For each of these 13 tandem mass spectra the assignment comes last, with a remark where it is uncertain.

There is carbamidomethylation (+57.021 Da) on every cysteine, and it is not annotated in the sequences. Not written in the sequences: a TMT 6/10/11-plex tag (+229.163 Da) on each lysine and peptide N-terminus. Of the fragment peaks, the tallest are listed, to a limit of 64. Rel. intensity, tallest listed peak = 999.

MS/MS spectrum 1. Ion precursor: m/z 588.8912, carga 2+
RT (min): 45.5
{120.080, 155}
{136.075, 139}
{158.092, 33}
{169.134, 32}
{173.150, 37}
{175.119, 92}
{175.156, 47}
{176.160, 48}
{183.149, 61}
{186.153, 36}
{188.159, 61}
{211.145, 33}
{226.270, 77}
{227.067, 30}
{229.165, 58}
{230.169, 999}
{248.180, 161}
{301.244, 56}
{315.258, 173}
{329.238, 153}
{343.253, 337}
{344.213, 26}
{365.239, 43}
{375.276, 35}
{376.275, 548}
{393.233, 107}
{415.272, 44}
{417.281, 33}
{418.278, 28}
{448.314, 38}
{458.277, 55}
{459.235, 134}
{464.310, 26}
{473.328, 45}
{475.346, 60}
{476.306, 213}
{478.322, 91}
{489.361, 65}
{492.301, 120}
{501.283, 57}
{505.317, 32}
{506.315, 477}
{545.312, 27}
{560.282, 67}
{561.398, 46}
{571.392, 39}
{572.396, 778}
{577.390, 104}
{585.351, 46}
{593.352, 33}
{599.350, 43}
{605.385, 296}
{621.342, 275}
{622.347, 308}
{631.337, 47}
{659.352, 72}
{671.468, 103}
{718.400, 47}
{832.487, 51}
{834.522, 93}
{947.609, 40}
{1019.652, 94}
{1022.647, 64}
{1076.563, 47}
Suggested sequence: no peptide assigned

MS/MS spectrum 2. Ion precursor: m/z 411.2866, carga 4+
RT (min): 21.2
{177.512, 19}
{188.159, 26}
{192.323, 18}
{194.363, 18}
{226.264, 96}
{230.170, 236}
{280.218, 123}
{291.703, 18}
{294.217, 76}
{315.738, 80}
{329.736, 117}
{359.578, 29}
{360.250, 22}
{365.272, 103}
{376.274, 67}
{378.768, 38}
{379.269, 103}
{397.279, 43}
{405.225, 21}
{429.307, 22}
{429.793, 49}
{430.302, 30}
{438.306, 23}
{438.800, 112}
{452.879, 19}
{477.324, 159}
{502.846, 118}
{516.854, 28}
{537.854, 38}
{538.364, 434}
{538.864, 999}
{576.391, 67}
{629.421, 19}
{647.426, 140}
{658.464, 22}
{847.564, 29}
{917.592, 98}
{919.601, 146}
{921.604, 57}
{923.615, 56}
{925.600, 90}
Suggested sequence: unidentified

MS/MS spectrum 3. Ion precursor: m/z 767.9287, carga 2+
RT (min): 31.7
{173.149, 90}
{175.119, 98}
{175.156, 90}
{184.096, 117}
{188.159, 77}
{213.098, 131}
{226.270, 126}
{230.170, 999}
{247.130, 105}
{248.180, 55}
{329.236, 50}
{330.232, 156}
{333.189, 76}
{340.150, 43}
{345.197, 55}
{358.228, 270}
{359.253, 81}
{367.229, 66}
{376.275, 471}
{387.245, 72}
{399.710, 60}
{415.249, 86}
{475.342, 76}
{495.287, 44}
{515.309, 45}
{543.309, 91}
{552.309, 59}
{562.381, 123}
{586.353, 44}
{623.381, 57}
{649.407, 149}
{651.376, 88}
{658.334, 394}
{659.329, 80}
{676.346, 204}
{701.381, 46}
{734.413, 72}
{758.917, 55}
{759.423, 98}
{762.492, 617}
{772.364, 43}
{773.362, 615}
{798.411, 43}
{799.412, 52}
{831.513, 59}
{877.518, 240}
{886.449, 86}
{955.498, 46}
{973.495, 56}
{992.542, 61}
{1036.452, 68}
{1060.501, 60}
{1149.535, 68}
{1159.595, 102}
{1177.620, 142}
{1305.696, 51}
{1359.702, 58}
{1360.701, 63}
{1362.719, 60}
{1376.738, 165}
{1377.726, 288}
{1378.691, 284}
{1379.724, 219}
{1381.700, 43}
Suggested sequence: not identified

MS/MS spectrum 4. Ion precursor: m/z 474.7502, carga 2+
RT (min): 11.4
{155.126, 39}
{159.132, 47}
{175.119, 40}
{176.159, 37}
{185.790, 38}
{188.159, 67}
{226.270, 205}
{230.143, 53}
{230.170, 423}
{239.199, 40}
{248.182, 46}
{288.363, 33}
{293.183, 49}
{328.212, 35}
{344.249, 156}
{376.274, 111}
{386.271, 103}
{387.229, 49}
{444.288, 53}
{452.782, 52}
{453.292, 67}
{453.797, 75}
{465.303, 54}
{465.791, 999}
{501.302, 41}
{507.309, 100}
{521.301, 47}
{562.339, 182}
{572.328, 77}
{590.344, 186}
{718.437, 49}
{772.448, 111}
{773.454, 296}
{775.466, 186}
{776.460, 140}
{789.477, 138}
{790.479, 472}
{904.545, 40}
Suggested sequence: none found

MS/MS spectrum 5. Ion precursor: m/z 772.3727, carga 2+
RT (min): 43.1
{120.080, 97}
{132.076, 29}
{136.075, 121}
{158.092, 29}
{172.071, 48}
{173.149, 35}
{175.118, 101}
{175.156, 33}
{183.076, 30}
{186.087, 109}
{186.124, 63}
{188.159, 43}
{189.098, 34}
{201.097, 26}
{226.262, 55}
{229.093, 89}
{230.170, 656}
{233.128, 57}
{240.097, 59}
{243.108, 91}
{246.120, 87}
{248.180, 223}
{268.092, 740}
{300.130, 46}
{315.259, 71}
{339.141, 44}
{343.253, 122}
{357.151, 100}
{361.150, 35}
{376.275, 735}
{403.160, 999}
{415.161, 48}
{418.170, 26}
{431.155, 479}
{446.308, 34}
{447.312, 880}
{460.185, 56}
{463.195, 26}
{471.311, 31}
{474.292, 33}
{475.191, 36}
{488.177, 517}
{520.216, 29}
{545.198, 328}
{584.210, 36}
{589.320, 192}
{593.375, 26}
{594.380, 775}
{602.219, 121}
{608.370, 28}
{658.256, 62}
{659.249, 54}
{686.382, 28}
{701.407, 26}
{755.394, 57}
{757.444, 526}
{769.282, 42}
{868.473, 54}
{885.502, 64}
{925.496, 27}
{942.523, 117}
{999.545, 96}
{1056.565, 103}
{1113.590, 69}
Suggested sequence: no peptide assigned

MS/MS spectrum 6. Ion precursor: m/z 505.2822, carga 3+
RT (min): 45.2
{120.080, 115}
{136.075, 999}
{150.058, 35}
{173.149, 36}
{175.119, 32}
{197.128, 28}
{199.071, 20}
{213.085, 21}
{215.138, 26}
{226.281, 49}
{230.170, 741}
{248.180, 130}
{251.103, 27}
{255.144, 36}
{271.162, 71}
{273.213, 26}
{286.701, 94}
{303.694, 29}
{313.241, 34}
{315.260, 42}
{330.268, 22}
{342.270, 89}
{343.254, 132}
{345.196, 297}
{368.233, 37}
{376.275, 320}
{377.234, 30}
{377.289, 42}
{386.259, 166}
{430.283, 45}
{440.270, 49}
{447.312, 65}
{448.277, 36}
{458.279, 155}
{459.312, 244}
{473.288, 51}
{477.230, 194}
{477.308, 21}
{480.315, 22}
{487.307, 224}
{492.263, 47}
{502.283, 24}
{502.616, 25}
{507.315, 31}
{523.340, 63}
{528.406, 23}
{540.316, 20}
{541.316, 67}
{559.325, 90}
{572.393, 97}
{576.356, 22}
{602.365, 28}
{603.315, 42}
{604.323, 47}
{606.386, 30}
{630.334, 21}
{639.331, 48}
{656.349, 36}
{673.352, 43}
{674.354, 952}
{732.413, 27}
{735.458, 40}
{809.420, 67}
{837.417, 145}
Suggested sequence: not identified

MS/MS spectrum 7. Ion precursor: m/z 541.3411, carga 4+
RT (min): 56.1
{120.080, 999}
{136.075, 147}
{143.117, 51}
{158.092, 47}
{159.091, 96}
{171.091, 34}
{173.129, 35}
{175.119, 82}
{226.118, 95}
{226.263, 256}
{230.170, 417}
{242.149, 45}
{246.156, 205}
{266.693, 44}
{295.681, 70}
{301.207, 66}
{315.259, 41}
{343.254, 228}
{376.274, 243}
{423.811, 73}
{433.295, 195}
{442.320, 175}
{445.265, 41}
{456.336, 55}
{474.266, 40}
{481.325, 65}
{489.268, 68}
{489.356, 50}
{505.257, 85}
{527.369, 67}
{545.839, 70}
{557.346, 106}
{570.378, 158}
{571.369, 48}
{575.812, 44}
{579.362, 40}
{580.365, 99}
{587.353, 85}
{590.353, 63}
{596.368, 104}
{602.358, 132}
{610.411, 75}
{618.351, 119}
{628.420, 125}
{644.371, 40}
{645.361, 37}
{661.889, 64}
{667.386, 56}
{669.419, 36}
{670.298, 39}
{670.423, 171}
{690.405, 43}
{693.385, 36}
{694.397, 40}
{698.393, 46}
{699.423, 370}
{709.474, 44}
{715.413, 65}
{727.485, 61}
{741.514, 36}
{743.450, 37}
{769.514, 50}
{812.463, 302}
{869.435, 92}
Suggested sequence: no reliable match

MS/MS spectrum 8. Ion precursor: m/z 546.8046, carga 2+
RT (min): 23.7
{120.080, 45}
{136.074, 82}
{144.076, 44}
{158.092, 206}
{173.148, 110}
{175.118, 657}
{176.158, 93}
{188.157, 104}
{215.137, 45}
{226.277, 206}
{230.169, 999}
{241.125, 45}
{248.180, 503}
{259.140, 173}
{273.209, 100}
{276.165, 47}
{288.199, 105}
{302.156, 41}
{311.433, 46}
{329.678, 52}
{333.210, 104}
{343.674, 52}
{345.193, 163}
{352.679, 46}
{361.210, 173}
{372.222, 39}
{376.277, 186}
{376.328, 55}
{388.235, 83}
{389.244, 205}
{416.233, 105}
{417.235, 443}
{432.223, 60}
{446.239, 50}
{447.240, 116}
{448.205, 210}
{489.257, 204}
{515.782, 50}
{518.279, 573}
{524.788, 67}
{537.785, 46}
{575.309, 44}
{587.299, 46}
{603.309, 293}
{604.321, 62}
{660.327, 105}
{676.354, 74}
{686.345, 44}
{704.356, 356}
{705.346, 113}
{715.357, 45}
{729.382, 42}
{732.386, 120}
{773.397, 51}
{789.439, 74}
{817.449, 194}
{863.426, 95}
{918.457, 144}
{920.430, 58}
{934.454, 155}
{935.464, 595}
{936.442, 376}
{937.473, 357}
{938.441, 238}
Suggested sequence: MANGTLTR (confidence 70%)
Peak labels: 158.092 = y1-NH3; 175.118 = y1; 230.169 = intact tag; 259.140 = y2-NH3; 276.165 = y2; 333.210 = a1; 361.210 = b1; 372.222 = y3-NH3; 389.244 = y3; 603.309 = b4; 686.345 = b5-H2O; 704.356 = b5; 817.449 = b6

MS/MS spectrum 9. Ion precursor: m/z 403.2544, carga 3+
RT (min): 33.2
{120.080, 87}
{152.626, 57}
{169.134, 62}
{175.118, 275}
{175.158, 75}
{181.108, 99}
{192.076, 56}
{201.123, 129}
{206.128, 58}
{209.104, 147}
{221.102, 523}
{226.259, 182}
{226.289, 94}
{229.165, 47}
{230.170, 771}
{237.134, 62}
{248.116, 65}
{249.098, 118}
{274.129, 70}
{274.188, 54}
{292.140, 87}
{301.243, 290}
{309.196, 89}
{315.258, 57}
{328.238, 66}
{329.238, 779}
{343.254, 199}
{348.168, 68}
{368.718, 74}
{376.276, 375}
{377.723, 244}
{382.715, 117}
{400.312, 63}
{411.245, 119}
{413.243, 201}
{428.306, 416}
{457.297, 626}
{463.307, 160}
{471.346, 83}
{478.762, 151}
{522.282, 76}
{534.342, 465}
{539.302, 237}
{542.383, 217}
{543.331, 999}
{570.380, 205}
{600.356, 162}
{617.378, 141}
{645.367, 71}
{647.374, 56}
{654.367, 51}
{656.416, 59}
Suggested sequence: LNLVQHVR (confidence 90%)
Precursor error: +1.1 ppm
Backbone bonds with an ion: 7 of 7
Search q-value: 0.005
Residues the ladder does not order: none
Peak labels: 175.118 = y1; 206.128 = y3^2+; 230.170 = intact tag; 274.188 = y2; 315.258 = a1; 343.254 = b1; 411.245 = y3; 457.297 = b2; 522.282 = y4-NH3; 539.302 = y4; 542.383 = a3; 570.380 = b3

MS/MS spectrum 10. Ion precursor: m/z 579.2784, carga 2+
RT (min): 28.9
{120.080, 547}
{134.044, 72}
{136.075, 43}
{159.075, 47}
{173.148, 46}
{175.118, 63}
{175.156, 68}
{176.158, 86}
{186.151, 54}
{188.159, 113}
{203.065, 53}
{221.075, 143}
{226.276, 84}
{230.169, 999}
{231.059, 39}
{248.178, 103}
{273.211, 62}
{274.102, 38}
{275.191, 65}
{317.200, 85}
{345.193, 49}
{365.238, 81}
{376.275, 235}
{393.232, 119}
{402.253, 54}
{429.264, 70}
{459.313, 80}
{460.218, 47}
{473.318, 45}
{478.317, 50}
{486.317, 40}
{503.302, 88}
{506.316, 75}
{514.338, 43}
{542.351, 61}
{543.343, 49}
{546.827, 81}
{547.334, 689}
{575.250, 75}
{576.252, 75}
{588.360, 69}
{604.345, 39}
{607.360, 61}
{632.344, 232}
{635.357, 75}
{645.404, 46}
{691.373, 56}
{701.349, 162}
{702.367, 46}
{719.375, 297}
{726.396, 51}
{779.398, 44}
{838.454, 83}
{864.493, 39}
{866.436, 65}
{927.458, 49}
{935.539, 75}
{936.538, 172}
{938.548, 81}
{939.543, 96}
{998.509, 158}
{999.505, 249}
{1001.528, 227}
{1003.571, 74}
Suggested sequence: not identified

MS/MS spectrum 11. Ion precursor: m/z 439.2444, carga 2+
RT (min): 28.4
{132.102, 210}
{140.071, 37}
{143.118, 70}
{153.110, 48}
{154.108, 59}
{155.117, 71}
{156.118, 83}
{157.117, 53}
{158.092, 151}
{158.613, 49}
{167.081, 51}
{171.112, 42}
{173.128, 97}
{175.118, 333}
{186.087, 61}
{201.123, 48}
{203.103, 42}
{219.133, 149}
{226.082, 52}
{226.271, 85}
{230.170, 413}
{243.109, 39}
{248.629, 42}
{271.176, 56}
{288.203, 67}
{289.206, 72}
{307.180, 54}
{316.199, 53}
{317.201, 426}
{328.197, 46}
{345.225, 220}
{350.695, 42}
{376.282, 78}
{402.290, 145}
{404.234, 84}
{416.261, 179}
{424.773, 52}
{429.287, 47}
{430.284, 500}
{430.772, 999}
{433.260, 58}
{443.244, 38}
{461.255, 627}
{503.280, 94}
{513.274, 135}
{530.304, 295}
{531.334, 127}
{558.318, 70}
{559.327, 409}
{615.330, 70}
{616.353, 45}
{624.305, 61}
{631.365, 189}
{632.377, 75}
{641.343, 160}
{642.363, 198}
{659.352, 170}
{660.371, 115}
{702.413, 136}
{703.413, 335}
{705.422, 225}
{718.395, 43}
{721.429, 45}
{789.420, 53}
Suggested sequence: no peptide assigned

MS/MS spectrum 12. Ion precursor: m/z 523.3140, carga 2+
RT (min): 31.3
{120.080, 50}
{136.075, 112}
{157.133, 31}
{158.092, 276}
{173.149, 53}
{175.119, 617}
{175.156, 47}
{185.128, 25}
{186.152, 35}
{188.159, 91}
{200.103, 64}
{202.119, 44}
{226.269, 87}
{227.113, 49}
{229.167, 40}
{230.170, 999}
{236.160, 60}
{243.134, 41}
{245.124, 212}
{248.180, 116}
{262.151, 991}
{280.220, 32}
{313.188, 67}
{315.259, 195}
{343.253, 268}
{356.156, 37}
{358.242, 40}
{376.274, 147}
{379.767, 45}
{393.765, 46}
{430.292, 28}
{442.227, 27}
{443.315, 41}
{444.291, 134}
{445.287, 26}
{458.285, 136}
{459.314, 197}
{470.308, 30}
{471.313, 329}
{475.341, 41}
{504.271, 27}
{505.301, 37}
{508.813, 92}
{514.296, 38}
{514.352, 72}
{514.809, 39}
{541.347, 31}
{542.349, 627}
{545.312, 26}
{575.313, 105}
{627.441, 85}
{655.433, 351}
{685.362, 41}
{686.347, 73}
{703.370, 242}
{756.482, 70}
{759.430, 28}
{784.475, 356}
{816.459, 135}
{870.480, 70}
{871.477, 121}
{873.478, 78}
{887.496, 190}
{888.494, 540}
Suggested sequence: IQALESR (confidence 45%) / LQALESR (confidence 40%)
Peak labels, taking the likeliest candidate: 157.133 = internal AL-CO; 158.092 = y1-NH3; 175.119 = y1; 185.128 = internal AL; 200.103 = internal QA; 230.170 = intact tag; 243.134 = internal LE; 245.124 = y2-NH3; 262.151 = y2; 313.188 = internal QAL; 315.259 = a1; 343.253 = b1; 442.227 = internal QALE; 443.315 = a2; 471.313 = b2; 514.352 = a3; 542.349 = b3; 575.313 = y5; 627.441 = a4; 655.433 = b4; 685.362 = y6-H2O; 686.347 = y6-NH3; 703.370 = y6; 756.482 = a5; 784.475 = b5

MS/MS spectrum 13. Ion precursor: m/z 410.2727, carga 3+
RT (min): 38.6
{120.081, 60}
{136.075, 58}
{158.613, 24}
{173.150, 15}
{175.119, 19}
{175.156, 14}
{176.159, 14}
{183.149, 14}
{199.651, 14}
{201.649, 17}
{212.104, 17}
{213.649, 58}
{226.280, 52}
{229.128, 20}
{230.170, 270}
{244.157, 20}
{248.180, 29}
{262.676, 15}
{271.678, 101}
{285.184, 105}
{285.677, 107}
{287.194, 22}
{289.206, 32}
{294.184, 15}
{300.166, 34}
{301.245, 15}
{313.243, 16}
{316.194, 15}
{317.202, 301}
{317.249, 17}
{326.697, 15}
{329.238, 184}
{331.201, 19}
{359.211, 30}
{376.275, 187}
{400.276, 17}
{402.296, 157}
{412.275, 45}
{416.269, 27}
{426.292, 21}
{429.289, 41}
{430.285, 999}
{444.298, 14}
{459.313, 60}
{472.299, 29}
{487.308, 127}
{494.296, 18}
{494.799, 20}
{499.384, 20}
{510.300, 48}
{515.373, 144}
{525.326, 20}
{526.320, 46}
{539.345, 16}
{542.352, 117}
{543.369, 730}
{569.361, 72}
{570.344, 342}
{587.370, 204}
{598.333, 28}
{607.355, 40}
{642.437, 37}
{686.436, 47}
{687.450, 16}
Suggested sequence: none found

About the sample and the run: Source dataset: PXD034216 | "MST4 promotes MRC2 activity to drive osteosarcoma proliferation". Source organism: Homo sapiens. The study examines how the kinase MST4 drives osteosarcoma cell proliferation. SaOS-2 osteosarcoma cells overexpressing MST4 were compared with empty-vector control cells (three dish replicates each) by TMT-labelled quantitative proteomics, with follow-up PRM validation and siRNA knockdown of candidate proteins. Experimental condition: strain: SaOS-2; material: osteosarcoma cells; tmt mix: MST4 overexpression and empty vector control, three replicates each. Enzyme used for proteolysis: trypsin. Which instrument and fragmentation? Orbitrap Fusion and HCD.